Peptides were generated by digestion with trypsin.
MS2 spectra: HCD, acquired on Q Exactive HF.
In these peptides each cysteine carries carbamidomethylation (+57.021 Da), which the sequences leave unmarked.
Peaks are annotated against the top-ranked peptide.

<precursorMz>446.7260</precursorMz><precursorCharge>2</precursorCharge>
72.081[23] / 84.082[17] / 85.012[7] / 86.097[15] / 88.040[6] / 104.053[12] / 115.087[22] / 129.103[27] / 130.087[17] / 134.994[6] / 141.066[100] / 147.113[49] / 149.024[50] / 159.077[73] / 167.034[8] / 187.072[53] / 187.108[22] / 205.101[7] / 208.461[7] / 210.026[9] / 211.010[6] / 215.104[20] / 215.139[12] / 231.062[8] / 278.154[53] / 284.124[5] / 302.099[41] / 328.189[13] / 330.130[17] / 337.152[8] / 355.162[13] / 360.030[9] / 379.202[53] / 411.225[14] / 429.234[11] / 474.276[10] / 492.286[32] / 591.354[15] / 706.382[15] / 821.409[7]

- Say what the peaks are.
  y1 +K: 147.113
y2 +M: 278.154
y3 +T: 379.202
y4 +L: 492.286
y5 +V: 591.354
y6 +D: 706.382
y7 +D: 821.409
b2 +AD: 187.072
b3 +D: 302.099
y1-H2O: 129.103
y1-NH3: 130.087
y4-H2O: 474.276
a2: 159.077
int(DV-CO): 187.108
int(DV): 215.104
int(LT): 215.139
int(DD): 231.062
int(DVL): 328.189
int(DDV): 330.130
int(DVLT): 429.234
immonium V: 72.081
immonium K-NH3: 84.082
immonium L/I: 86.097
immonium D: 88.040
immonium M: 104.053

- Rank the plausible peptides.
  * ADDVLTMK: firm

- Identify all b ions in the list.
  b2 and b3.

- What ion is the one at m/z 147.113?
  The ion y1 gives the peak at m/z 147.113; it corresponds to the last residue (K), charge 1+.